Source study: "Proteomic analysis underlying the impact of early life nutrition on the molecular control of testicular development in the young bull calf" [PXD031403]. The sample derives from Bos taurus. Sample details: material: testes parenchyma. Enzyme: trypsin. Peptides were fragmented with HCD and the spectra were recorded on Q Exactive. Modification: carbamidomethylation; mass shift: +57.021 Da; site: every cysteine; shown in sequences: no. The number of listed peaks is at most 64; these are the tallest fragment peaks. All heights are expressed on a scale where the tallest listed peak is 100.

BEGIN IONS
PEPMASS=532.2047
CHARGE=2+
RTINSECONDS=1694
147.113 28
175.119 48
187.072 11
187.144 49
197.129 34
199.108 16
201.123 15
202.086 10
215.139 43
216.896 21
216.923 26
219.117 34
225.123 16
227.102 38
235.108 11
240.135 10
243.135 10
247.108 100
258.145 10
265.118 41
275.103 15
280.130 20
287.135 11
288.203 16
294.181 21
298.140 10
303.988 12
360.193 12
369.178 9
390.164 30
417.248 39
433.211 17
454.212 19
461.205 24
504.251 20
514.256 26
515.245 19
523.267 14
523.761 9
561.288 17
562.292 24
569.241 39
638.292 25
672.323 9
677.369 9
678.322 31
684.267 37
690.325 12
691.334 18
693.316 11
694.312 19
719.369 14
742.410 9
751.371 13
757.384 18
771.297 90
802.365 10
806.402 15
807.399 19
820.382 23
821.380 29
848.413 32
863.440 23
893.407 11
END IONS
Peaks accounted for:
- y1 +K, 147.113
- y2 +F, 294.181
- y3 +C, 454.212
- y4 +D, 569.241
- y5 +D, 684.267
- y6 +S, 771.297
- b2-H2O, 275.103
- a2, 265.118
Leading candidate: EYSDDCFK
Conf.: 99%
Elemental formula: C45H62N10O18S | Theoretical neutral mass: 1062.3964 Da | Explained intensity: 20% | Bond coverage: 6 of 7 | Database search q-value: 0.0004 | Precursor neutral mass: 1062.395 Da | Stretches of unproven order: E1-Y2